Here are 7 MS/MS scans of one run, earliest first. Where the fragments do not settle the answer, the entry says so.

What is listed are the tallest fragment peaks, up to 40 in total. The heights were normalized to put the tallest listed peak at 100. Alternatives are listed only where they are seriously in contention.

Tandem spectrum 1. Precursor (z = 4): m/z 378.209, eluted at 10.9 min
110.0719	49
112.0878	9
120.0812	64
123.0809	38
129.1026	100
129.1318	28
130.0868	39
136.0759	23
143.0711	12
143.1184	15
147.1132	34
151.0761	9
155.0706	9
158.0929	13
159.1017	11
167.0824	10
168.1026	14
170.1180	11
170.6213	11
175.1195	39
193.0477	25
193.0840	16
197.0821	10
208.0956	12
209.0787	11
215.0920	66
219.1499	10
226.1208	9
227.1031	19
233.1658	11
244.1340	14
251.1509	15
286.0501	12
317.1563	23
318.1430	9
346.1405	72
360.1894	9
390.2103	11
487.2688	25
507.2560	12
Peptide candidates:
* M[Oxidation]KGVADKTGAQFIK: 0.60
Observed mass: 1508.807 Da
Fragment annotation: {"120.0812": "imm(F)", "129.1026": "y1-H2O+", "130.0868": "y1-NH3+", "147.1132": "y1+", "167.0824": "b3++"}

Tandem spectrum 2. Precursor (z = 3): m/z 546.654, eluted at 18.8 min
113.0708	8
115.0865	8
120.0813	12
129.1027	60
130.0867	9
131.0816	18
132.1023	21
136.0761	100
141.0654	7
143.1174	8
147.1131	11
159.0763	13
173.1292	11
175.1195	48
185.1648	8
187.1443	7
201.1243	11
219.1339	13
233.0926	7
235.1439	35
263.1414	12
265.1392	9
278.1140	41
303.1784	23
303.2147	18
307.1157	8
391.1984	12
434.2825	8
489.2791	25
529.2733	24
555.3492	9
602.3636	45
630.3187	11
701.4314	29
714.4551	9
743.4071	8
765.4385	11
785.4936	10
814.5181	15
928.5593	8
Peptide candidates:
* ARREVLGLLTPEQR: 0.90
Mods: none
Source protein: Periplasmic heavy metal sensor (NITMOv2_3763, A0A0K2GH25)
Protein positions: 142-155
Organism: Nitrospira moscoviensis
Observed mass: 1636.940 Da
Residues the ladder does not order: A1-L8, P11-E12
Fragment annotation: {"175.1195": "y1+", "265.1392": "y4++", "303.1784": "y2+", "529.2733": "y4+", "555.3492": "b10++", "630.3187": "y5+", "743.4071": "y6+", "765.4385": "b7-NH3+"}

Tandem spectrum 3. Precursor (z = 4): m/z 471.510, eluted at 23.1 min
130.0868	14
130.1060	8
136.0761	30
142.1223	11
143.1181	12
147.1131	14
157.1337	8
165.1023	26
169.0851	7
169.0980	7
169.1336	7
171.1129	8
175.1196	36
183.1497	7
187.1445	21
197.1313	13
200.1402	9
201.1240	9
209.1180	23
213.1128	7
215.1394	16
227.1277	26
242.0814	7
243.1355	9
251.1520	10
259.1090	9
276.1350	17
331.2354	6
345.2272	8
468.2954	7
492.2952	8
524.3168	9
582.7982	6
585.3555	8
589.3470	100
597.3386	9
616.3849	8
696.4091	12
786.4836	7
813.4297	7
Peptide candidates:
* FQLTNREQAVVEHLAK: 0.90
Mods: none
Source protein: HTH luxR-type domain-containing protein (NITMOv2_3419, A0A0K2GFT1)
Protein positions: 143-158
Organism: Nitrospira moscoviensis
Observed mass: 1882.011 Da
Residues the ladder does not order: F1-Q2, L3-V10, L14-A15
Fragment annotation: {"130.0868": "y1-NH3+", "147.1131": "y1+", "200.1402": "y2-H2O+", "201.1240": "y2-NH3+", "259.1090": "b2-NH3+", "276.1350": "b2+", "331.2354": "y3+", "468.2954": "y4+", "597.3386": "y5+", "696.4091": "y6+"}

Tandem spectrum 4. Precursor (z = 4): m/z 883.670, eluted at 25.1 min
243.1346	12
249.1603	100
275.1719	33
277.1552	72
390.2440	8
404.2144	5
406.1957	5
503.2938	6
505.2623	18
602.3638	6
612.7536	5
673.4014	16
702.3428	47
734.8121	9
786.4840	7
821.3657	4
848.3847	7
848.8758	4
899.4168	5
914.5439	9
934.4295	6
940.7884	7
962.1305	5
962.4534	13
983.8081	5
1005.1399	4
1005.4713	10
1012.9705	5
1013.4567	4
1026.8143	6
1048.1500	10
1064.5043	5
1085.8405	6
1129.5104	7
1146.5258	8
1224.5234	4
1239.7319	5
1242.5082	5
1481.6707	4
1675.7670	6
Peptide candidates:
* YLIEEGGIDRTM[Oxidation]ISAGGYADTRPVESNDTEAGK: 0.90
Mods: oxidation on M12
Source protein: OmpA-like domain-containing protein (NITMOv2_2507, A0A0K2GD97)
Protein positions: 458-490
Organism: Nitrospira moscoviensis
Observed mass: 3530.651 Da
Residues the ladder does not order: Y1-L2, G6-I13, S14-D20, T21-R22, P23-E25, S26-D28, A31-K33
Fragment annotation: {"243.1346": "internal IE", "249.1603": "a2+", "275.1719": "y3+", "277.1552": "b2+", "390.2440": "b3+", "404.2144": "y4+", "505.2623": "y5+", "702.3428": "y13++", "821.3657": "y8+", "962.1305": "y28+++", "1005.1399": "y29+++", "1005.4713": "y29+++ iso1", "1012.9705": "y20++", "1048.1500": "y30+++", "1085.8405": "y31+++", "1129.5104": "y11-NH3+", "1146.5258": "y11+"}

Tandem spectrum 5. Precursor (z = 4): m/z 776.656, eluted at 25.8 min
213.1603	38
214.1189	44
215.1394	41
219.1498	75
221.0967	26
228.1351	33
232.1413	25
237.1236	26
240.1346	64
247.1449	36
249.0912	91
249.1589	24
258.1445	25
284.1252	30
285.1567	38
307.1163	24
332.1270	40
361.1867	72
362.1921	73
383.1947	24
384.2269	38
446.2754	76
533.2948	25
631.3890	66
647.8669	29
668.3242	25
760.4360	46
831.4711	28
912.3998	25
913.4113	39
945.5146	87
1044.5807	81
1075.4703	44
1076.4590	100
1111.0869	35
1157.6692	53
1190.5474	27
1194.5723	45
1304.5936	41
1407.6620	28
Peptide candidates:
* M[Oxidation]TTYLEKPADVKETWHLVNAEGKTLGR: 0.90
Mods: oxidation on M1
Source protein: Large ribosomal subunit protein uL13 (rplM, A0A0K2GC42)
Protein positions: 1-27
Organism: Nitrospira moscoviensis
Observed mass: 3102.595 Da
Residues the ladder does not order: M1-T2, T3-K7, P8-W15, G22-K23, T24-L25, G26-R27
Fragment annotation: {"221.0967": "a2+", "232.1413": "y2+", "249.0912": "b2+", "284.1252": "internal PAD", "285.1567": "internal VNA", "332.1270": "b3-H2O+", "383.1947": "internal PADV", "446.2754": "y4+", "631.3890": "y6+", "647.8669": "y12++", "760.4360": "y7+", "831.4711": "y8+", "945.5146": "y9+", "1044.5807": "y10+", "1111.0869": "y20++", "1157.6692": "y11+"}

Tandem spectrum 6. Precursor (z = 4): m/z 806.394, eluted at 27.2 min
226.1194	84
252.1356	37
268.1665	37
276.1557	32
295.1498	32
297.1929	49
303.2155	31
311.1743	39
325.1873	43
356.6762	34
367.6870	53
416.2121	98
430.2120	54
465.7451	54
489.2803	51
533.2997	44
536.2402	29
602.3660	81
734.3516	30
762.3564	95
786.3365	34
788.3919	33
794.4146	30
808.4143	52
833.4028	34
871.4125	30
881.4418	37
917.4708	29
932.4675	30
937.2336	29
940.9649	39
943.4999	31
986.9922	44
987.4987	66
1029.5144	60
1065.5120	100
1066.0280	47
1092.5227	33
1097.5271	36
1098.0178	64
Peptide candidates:
* HKEGYFPVAPTDTQQDIRTEM[Oxidation]ILEMEK: 0.60
Observed mass: 3221.547 Da
Fragment annotation: {"268.1665": "internal PVA", "276.1557": "y2+", "430.2120": "b7++", "536.2402": "y4+", "762.3564": "b6+", "881.4418": "y14-H2O++", "940.9649": "y15++", "1029.5144": "b9+", "1097.5271": "y18++"}

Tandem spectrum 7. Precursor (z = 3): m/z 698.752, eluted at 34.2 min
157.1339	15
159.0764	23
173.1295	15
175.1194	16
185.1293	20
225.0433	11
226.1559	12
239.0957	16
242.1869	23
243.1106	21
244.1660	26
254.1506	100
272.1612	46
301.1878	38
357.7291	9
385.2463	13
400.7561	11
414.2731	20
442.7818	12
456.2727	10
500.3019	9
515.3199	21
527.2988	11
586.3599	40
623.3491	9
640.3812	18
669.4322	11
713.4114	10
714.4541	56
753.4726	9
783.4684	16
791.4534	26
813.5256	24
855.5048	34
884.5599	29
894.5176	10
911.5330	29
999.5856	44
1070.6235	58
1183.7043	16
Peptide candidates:
* ASILKGVNQLADAVKATLGPK: 0.99
Mods: none
Source protein: Chaperonin GroEL (groEL, A0A0K2G9S5)
Protein positions: 13-33
Organism: Nitrospira moscoviensis
Observed mass: 2093.234 Da
Residues the ladder does not order: A1-S2, G6-V7, P20-K21
Fragment annotation: {"157.1339": "internal LA-CO", "159.0764": "b2+", "185.1293": "internal LA", "226.1559": "y2-H2O+", "242.1869": "internal LK", "243.1106": "internal NQ", "244.1660": "y2+", "254.1506": "b3-H2O+", "272.1612": "b3+", "301.1878": "y3+", "357.7291": "y7++", "385.2463": "b4+", "414.2731": "y4+", "442.7818": "y9++", "456.2727": "b9++", "500.3019": "y10++", "515.3199": "y5+", "527.2988": "y11-NH3++", "586.3599": "y6+", "669.4322": "b7+", "713.4114": "y14++", "714.4541": "y7+", "783.4684": "b8+", "791.4534": "y16++", "813.5256": "y8+", "855.5048": "y17++", "884.5599": "y9+", "894.5176": "b9-NH3+", "911.5330": "b9+", "999.5856": "y10+", "1070.6235": "y11+", "1183.7043": "y12+"}

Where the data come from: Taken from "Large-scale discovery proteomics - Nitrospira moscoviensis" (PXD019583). Sample origin: Nitrospira moscoviensis. Conditions of this sample: strain: M-1; genome: NZ_CP011801.1; material: cells; medium: NOB mineral salts medium with nitrite; setting: membrane bioreactor, steady state; extract: membrane protein fraction (DDM solubilised). The peptides come from proteins digested with trypsin. Spectra from Q Exactive.